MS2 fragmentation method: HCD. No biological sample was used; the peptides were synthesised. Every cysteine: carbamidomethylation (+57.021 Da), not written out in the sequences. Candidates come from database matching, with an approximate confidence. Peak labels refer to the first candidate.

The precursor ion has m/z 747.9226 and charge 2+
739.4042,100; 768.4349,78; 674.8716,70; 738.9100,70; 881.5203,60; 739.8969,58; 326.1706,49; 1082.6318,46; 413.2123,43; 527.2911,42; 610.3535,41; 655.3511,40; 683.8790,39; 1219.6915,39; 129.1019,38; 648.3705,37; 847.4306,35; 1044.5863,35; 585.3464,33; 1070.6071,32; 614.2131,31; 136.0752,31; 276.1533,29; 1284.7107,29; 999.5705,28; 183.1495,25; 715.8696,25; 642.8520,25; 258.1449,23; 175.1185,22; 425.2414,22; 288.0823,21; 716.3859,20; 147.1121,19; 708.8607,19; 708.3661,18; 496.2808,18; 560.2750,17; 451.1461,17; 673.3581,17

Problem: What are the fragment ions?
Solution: 147.1121 (y1 +K) | 276.1533 (y2 +E) | 413.2123 (y3 +H) | 999.5705 (y8) | 1070.6071 (y9 +A) | 585.3464 (y10^2+ +V) | 1284.7107 (y11 +D) | 642.8520 (y11^2+) | 326.1706 (b3 +PLD) | 425.2414 (b4 +V) | 496.2808 (b5 +A) | 1082.6318 (b10) | 1219.6915 (b11 +H) | 610.3535 (b11^2+) | 674.8716 (b12^2+ +E) | 129.1019 (y1-18) | 258.1449 (y2-18) | 527.2911 (y9-17^2+) | 183.1495 (a2) | 738.9100 (prec-18^2+) | 739.4042 (prec-17^2+)

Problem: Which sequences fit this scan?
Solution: {"PLDVAFLRAVHEK": "very high"}

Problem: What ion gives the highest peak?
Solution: Ion: prec-17^2+. m/z: 739.4042. Corresponds to the whole peptide after loss of ammonia.